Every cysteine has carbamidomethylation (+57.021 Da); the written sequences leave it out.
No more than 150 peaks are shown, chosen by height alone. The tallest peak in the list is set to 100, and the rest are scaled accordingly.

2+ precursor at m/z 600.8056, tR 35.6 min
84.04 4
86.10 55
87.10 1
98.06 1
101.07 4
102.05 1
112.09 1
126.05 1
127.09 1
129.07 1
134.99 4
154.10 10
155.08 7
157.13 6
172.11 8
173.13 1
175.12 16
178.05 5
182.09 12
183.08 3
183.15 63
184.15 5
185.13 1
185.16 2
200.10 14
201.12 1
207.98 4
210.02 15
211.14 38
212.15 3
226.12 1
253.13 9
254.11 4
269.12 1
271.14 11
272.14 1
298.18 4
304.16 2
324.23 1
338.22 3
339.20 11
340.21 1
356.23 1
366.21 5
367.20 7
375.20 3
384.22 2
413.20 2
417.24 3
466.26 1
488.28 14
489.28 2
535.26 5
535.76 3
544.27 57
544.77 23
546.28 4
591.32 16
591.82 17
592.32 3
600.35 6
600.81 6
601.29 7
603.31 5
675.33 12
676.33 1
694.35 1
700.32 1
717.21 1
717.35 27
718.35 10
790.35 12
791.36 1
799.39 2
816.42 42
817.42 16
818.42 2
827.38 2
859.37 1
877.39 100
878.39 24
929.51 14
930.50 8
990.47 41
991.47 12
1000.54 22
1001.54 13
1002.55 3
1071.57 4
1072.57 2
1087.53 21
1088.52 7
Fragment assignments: imm(E-H2O) at 84.04 | imm(L/I) at 86.10 | imm(L/I) iso1 at 87.10 | imm(E) at 102.05 | imm(R-NH3) at 112.09 | internal IS-CO at 173.13 | y1+ at 175.12 | a2+ at 183.15 | a2+ iso1 at 184.15 | internal IS at 201.12 | b2+ at 211.14 | b2+ iso1 at 212.15 | internal PIS at 298.18 | y2+ at 304.16 | b3+ at 324.23 | internal PISD at 413.20 | y3+ at 417.24 | y9-H2O++ at 535.26 | y9-H2O++ iso1 at 535.76 | y9++ at 544.27 | y9++ iso1 at 544.77 | y4+ at 546.28 | parent++ at 600.81 | y5+ at 675.33 | y5+ iso1 at 676.33 | y6+ at 790.35 | y6+ iso1 at 791.36 | y7+ at 877.39 | y7+ iso1 at 878.39 | y8+ at 990.47 | y8+ iso1 at 991.47 | y9+ at 1087.53
Matches:
1. IPISDEELER 90%
Calculated monoisotopic mass: 1199.6034 Da
Mass error: -5.6 ppm
Intensity explained: 56%
Bond coverage: 9 of 9
Source protein: Pyruvate dehydrogenase E1 component (aceE, A0A9R0NTZ8)
Residues: 452-461
Organism: Amycolatopsis mediterranei
Stretches of unproven order: none
Probable co-eluting peptide: QAAIVNDLAER (2+), giving b2+ at 200.10 | b3+ at 271.14 | y3+ at 375.20 | b4+ at 384.22 | y4+ at 488.28 | y5+ at 603.31 | y6+ at 717.35 | y7+ at 816.42 | y8+ at 929.51 | y9+ at 1000.54 | y10+ at 1071.57

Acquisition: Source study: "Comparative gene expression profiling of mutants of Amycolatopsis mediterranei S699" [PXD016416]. The sample was taken from Amycolatopsis mediterranei S699. Experimental condition: material: cells. The digest was prepared with trypsin. Analysis was carried out on Q Exactive.